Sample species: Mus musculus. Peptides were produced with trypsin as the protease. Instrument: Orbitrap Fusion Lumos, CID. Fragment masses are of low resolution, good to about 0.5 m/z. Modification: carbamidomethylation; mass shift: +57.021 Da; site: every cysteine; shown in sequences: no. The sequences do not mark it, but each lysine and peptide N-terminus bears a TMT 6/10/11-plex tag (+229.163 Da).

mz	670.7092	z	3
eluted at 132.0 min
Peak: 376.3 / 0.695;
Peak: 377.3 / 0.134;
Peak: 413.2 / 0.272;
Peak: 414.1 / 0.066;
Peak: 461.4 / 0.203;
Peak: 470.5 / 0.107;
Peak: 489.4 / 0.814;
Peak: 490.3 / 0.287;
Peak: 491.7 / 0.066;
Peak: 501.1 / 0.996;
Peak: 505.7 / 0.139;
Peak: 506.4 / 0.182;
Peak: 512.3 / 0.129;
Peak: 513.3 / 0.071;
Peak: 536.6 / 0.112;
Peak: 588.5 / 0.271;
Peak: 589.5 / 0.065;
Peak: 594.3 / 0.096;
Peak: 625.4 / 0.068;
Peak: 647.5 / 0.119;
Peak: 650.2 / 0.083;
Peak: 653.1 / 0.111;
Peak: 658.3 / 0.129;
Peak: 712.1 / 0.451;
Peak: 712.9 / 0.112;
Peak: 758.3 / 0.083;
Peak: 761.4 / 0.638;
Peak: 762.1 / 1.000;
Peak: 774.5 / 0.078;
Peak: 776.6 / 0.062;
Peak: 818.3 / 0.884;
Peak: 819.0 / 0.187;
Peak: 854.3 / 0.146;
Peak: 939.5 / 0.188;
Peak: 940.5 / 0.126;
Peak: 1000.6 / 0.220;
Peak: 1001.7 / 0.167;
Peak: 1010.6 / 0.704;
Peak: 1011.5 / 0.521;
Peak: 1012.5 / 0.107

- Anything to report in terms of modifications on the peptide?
  No, there is none to report.

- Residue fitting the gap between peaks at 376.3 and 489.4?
  The interval measures 113.1 and matches leucine or isoleucine (L/I), residue mass 113.1.

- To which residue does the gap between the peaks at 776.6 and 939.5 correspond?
  The gap comes to 162.9. The residue that fits is tyrosine (Y), residue mass 163.1.

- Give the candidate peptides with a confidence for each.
  SITGSTYAPEGEVLK - 0.99

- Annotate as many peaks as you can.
  501.1 → y7 2+
818.3 → b14 2+
489.4 → y2
1010.6 → b8
376.3 → y1
761.4 → b13 2+
1011.5 → b8 isotope
712.1 → y11 2+ or b12 2+
490.3 → y2 isotope
588.5 → y3
1000.6 → y7
461.4 → b7-H2O 2+
939.5 → b7
1001.7 → y7 isotope
505.7 → b8 2+
377.3 → y1 isotope
940.5 → b7 isotope
647.5 → b11 2+
536.6 → y8 2+
470.5 → b7 2+
774.5 → y5
589.5 → y3 isotope
776.6 → b6

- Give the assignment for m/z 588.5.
  m/z 588.5 is due to y3, that is, the last 3 residues (VLK), charge 1+.

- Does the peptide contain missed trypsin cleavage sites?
  Zero.